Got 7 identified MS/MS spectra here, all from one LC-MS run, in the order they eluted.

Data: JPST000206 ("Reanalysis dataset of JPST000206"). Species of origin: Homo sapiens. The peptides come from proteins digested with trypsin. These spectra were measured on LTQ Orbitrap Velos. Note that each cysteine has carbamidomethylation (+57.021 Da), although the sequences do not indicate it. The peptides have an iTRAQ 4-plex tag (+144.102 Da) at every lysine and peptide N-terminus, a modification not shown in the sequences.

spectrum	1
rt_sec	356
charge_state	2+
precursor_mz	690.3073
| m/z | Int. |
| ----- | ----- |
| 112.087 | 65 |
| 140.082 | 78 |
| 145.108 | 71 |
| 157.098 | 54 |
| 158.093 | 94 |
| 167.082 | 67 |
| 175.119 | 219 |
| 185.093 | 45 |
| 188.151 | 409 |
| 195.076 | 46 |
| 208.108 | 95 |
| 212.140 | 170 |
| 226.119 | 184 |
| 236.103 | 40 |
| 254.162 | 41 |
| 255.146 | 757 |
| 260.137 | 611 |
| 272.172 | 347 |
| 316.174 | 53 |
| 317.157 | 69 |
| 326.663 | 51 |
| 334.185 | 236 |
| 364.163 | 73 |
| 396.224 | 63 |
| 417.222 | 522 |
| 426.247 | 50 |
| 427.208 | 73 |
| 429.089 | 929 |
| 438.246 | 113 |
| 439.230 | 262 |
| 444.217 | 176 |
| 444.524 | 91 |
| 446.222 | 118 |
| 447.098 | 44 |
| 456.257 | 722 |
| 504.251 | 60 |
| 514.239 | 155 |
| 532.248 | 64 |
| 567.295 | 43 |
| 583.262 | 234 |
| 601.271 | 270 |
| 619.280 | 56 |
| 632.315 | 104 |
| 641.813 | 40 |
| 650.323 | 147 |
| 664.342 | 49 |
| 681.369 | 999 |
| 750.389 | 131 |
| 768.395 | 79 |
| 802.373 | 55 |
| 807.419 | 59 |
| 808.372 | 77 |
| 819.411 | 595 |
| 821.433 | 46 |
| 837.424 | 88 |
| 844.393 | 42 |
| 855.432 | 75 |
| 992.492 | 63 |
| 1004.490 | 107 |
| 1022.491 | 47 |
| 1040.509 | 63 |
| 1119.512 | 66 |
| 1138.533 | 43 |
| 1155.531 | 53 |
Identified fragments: 112.09 (imm(R-NH3)); 145.11 (intact tag); 157.10 (int(PS-CO)); 158.09 (y1-NH3); 167.08 (int(PS-H2O)); 175.12 (y1); 185.09 (int(PS)); 226.12 (int(PQ)); 254.16 (y2-H2O); 255.15 (y2-NH3); 260.14 (b1); 272.17 (y2); 317.16 (b2); 417.22 (a3); 427.21 (b3-H2O); 438.25 (y4-H2O); 439.23 (y4-NH3); 456.26 (y4); 504.25 (a4); 514.24 (b4-H2O); 532.25 (b4); 567.30 (y5-NH3); 601.27 (b5-H3PO4); 664.34 (y6-NH3); 681.37 (y6); 750.39 (y7-H3PO4); 837.42 (y8-H3PO4)
Peptide call: DGQSS[Phospho]PQPSPR (90%); DGQS[Phospho]SPQPSPR (5%)
The site of the modification is ambiguous.
Precursor error: +0.0 ppm | Backbone bonds with an ion: 7 of 10

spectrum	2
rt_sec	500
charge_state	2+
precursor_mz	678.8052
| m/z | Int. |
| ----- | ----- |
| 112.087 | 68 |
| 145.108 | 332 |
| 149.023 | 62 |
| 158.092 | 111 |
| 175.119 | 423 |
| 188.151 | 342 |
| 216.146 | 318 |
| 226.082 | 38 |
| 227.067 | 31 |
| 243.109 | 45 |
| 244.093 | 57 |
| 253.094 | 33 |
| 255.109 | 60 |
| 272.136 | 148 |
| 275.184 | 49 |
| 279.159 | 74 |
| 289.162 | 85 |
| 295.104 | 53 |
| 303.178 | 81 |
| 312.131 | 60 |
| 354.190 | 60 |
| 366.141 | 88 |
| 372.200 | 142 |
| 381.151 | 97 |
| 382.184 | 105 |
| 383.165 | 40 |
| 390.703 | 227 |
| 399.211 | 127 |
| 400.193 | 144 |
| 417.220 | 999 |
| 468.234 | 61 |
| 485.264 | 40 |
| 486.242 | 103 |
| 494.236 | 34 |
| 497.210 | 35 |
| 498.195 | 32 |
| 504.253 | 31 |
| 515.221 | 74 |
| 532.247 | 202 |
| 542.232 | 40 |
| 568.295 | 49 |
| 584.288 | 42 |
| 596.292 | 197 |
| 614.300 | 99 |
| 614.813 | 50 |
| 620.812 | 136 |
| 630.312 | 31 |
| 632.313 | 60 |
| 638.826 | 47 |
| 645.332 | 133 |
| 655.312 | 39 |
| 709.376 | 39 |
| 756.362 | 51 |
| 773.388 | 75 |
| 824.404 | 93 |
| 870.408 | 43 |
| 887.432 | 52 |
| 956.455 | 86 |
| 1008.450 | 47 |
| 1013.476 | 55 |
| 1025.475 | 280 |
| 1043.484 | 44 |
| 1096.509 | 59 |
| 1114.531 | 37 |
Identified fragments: 112.09 (imm(R-NH3)); 145.11 (intact tag); 158.09 (y1-NH3); 175.12 (y1); 188.15 (a1); 216.15 (b1); 243.11 (int(NQ)); 244.09 (int(DQ)); 272.14 (y2-NH3); 275.18 (a2); 289.16 (y2); 303.18 (b2); 372.20 (b3-H3PO4); 399.21 (y3-H2O); 400.19 (y3-NH3); 417.22 (y3); 486.24 (b4-H3PO4); 515.22 (y4-NH3); 532.25 (y4); 614.30 (b5-H3PO4); 645.33 (y5); 756.36 (y6-NH3); 773.39 (y6); 870.41 (y7-NH3); 887.43 (y7); 956.46 (y8-H3PO4); 1043.48 (y9-H3PO4)
Peptide call: ASS[Phospho]NQIDQNR (99%)
Precursor error: +0.4 ppm | Backbone bonds with an ion: 9 of 9

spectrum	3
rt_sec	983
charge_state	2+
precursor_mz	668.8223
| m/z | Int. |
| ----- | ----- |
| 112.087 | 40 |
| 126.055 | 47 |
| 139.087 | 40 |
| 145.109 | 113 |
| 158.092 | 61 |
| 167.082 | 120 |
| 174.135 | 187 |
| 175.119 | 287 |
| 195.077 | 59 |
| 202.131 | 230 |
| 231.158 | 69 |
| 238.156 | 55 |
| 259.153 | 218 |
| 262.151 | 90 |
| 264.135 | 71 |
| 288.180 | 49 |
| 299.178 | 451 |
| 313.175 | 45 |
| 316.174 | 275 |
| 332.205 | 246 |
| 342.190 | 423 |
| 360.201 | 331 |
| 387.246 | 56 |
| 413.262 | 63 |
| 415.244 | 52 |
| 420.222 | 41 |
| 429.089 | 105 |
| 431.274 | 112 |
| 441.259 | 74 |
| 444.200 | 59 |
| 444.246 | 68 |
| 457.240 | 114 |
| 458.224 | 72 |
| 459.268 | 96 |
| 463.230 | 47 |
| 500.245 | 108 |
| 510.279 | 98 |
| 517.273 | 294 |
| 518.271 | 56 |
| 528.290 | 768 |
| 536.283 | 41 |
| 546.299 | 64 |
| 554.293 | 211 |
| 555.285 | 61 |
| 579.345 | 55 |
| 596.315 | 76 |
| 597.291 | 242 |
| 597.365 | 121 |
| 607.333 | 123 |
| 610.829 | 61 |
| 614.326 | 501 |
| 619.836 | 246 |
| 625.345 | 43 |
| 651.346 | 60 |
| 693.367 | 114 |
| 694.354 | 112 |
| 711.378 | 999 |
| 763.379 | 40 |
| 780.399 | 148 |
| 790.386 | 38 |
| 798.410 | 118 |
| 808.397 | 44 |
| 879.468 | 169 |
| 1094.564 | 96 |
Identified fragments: 112.09 (imm(R-NH3)); 145.11 (intact tag); 158.09 (y1-NH3); 174.14 (a1); 175.12 (y1); 202.13 (b1); 231.16 (a2); 259.15 (b2); 262.15 (y2); 332.21 (a3); 342.19 (b3-H2O); 360.20 (b3); 420.22 (y4); 431.27 (a4); 441.26 (b4-H2O); 459.27 (b4); 500.25 (y5-NH3); 517.27 (y5); 518.27 (y5 iso1); 528.29 (b5-H3PO4); 596.32 (y6-H2O); 614.33 (y6); 619.84 (precursor-H3PO4^2); 625.35 (b6-H3PO4); 693.37 (y7-H2O); 694.35 (y7-NH3); 711.38 (y7); 780.40 (y8-H3PO4); 879.47 (y9-H3PO4)
Peptide call: GGTVS[Phospho]PPPGTSR (99%)
Precursor error: -0.4 ppm | Backbone bonds with an ion: 10 of 11

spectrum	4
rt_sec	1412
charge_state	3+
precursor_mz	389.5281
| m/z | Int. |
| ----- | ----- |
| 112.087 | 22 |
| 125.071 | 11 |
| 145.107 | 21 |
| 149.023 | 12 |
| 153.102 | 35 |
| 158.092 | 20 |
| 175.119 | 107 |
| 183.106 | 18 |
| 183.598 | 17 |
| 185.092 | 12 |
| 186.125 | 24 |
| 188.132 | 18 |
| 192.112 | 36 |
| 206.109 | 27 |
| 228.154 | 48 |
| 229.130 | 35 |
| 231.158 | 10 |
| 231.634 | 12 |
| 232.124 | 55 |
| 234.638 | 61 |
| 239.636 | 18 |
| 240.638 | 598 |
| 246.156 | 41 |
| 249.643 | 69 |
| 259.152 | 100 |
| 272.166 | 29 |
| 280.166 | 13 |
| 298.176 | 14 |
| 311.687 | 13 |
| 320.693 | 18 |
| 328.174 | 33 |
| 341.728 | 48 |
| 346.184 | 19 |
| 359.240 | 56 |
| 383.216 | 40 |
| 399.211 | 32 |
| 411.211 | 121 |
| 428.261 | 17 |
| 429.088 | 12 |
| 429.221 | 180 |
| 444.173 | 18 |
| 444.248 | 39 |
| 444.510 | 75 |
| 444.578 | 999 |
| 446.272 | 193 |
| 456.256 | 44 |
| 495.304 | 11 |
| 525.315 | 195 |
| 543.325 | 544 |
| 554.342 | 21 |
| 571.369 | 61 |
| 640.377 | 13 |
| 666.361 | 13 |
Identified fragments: 112.09 (imm(R-NH3)); 145.11 (intact tag); 158.09 (y1-NH3); 175.12 (y1); 185.09 (int(PS)); 229.13 (y2-NH3); 231.16 (a1); 246.16 (y2); 259.15 (b1); 272.17 (y5^2); 280.17 (int(PSL-H2O)); 298.18 (int(PSL)); 311.69 (y6-H2O^2); 320.69 (y6^2); 328.17 (b2-H2O); 346.18 (b2); 359.24 (y3); 428.26 (y4-H2O); 429.22 (b3-H3PO4); 446.27 (y4); 525.32 (y5-H2O); 543.33 (y5); 640.38 (y6)
Peptide call: NST[Phospho]PPSLAR (95%)
Precursor error: +0.9 ppm | Backbone bonds with an ion: 8 of 8

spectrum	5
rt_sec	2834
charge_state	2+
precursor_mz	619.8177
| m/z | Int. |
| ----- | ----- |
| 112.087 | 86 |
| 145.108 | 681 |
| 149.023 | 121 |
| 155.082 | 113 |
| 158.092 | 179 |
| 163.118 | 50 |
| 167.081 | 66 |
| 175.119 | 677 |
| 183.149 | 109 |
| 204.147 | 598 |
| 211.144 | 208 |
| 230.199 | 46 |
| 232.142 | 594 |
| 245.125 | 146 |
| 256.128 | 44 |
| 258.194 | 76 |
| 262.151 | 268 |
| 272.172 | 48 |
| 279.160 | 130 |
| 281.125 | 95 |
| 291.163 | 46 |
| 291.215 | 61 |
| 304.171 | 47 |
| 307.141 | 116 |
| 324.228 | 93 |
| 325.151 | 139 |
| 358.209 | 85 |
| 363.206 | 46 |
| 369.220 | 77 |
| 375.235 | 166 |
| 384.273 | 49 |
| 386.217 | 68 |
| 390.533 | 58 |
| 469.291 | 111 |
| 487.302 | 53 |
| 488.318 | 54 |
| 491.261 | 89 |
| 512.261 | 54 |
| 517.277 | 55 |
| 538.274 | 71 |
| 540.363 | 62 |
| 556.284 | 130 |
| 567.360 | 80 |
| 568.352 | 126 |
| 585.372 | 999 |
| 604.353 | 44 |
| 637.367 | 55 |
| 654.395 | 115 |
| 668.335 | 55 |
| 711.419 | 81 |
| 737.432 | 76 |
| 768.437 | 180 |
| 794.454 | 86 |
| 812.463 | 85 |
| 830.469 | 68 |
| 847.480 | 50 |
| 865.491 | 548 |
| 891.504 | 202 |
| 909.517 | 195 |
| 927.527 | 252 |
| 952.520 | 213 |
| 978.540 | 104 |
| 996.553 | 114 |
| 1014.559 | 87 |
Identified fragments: 112.09 (imm(R-NH3)); 145.11 (intact tag); 155.08 (int(PG)); 158.09 (y1-NH3); 175.12 (y1); 183.15 (int(PL-CO)); 204.15 (a1); 211.14 (int(PL)); 232.14 (b1); 245.13 (y2-NH3); 256.13 (int(PGT)); 262.15 (y2); 324.23 (int(PLL)); 375.24 (y3); 386.22 (b3); 488.32 (y4); 556.28 (b5-H3PO4); 567.36 (y5-H2O); 585.37 (y5); 654.40 (y6-H3PO4); 812.46 (y8-H3PO4); 909.52 (y9-H3PO4)
Peptide call: SPGTS[Phospho]PLLSR (95%)
Precursor error: +1.5 ppm | Backbone bonds with an ion: 7 of 9

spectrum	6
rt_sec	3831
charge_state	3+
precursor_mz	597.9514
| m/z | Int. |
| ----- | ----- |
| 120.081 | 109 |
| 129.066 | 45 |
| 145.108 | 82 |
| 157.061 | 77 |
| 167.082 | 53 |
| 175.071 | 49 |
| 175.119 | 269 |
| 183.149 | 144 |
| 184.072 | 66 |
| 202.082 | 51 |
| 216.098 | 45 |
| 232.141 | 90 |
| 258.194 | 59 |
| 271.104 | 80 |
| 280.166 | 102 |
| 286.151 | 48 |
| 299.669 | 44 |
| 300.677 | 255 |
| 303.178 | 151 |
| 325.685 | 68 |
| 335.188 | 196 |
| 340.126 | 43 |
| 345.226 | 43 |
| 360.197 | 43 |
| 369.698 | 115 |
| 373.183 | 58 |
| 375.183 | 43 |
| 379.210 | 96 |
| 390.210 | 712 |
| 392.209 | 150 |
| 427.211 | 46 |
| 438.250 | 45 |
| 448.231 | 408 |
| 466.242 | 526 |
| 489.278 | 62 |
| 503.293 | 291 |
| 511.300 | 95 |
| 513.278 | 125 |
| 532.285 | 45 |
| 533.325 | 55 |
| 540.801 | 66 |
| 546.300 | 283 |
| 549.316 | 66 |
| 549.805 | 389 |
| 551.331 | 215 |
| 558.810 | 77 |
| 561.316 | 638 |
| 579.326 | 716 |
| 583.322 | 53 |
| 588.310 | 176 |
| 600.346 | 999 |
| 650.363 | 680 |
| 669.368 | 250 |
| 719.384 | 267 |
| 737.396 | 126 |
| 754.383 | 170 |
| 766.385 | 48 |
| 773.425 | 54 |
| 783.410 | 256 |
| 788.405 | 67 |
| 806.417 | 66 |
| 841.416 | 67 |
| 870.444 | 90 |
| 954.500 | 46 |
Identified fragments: 120.08 (imm(F)); 145.11 (intact tag); 157.06 (int(SS-H2O)); 175.07 (int(SS)); 175.12 (y1); 184.07 (int(SN-H2O)); 202.08 (int(SN)); 216.10 (int(SQ)); 232.14 (b1); 286.15 (y2-NH3); 300.68 (y5^2); 303.18 (y2); 335.19 (y6-H3PO4^2); 373.18 (y3-NH3); 379.21 (b2); 390.21 (y3); 392.21 (y7-H3PO4^2); 438.25 (a3); 448.23 (b3-H2O); 466.24 (b3); 503.29 (y4); 551.33 (a4); 561.32 (b4-H2O); 579.33 (b4); 583.32 (y5-NH3); 600.35 (y5); 650.36 (b5); 669.37 (y6-H3PO4); 719.38 (b6-H2O); 737.40 (b6); 783.41 (y7-H3PO4); 806.42 (b7-H2O); 870.44 (y8-H3PO4)
Peptide call: SFSLASSSNS[Phospho]PISQR (99%)
Precursor error: +0.1 ppm | Backbone bonds with an ion: 11 of 14

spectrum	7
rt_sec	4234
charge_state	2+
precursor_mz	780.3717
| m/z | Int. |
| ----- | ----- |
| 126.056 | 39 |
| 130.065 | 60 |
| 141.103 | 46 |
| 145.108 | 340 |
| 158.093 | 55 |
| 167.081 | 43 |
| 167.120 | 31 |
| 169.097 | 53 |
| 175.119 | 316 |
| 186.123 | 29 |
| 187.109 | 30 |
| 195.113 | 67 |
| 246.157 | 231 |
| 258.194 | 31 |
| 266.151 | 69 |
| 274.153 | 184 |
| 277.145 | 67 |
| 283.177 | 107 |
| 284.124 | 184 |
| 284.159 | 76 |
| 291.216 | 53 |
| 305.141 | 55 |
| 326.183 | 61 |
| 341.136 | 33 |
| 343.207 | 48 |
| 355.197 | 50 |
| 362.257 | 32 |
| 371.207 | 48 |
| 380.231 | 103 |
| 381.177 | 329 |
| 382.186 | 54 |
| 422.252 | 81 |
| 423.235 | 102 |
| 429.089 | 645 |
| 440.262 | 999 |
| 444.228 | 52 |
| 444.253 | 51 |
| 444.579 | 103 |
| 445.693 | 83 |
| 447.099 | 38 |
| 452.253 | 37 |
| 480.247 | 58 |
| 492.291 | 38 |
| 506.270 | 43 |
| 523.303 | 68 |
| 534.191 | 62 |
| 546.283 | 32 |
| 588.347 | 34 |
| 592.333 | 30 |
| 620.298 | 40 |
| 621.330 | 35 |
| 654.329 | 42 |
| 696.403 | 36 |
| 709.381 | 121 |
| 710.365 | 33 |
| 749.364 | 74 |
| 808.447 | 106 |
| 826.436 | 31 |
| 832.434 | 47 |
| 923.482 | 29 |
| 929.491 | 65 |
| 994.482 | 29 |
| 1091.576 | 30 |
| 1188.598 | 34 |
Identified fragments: 141.10 (int(PA-CO)); 145.11 (intact tag); 158.09 (y1-NH3); 167.12 (int(PP-CO)); 169.10 (int(PA)); 175.12 (y1); 195.11 (int(PP)); 246.16 (y2); 266.15 (int(PPA)); 274.15 (b1); 284.12 (int(PAD)); 326.18 (y3-NH3); 343.21 (y3); 355.20 (y6-H3PO4^2); 371.21 (b2); 381.18 (int(PPAD)); 382.19 (int(PPAD) iso1); 422.25 (y4-H2O); 423.24 (y4-NH3); 440.26 (y4); 480.25 (int(PPADV)); 523.30 (y5-H3PO4); 546.28 (y10-H3PO4^2); 654.33 (b5); 709.38 (y6-H3PO4); 808.45 (y7-H3PO4); 923.48 (y8-H3PO4); 1091.58 (y10-H3PO4)
Peptide call: EPPADVWT[Phospho]PPAR (99%)
Precursor error: -0.9 ppm | Backbone bonds with an ion: 7 of 11